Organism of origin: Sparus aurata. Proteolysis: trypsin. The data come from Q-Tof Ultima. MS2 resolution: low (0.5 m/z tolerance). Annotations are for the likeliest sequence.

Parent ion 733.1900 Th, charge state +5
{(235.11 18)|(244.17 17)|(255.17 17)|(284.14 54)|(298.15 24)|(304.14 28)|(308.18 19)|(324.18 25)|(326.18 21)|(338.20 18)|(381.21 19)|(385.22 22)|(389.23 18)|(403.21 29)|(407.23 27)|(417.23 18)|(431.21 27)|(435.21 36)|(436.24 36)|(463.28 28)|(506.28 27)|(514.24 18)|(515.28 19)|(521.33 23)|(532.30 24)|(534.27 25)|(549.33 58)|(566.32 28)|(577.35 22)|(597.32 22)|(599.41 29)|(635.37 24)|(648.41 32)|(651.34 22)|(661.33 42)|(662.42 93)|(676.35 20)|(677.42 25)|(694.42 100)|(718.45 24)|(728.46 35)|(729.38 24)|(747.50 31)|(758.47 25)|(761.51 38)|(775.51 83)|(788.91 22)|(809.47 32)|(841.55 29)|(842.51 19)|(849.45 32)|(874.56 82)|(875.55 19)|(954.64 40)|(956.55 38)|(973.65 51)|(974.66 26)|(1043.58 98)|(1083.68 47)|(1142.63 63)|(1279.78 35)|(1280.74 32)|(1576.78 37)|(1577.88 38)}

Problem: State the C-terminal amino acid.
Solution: R, that is, arginine.

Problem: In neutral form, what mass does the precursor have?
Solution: Multiplying (m/z − 1.00728) by 5 gives a neutral mass of 3660.914 Da.

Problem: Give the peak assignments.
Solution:
566.32,y4
694.42,y5 +K
809.47,y6 +D
956.55,y7 +F
1043.58,y8 +S
1142.63,y9 +V
1279.78,y10 +H
1576.78,y13 +PEA
788.91,y13++
298.15,b3 +ILA
435.21,b4 +H
549.33,b5 +N
662.42,b6 +L
775.51,b7 +I
874.56,b8 +V
973.65,b9 +V
677.42,y5-NH3
417.23,b4-H2O
532.30,b5-NH3
758.47,b7-NH3
521.33,a5
676.35,y5-H2O or y11++
875.55,b8 isotope
974.66,b9 isotope
1280.74,y10 isotope
1577.88,y13 isotope

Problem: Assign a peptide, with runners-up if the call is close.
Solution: ILAHNLIVVIASYFPADFTPEAHVSFDKFLMR (prob. 99%)

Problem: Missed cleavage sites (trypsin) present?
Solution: 1 altogether: after K28.

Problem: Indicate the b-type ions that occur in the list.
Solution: b3, b4, b5, b6, b7, b8 and b9.

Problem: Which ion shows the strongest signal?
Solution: m/z 694.42: y5, the last 5 residues (KFLMR), charge 1+.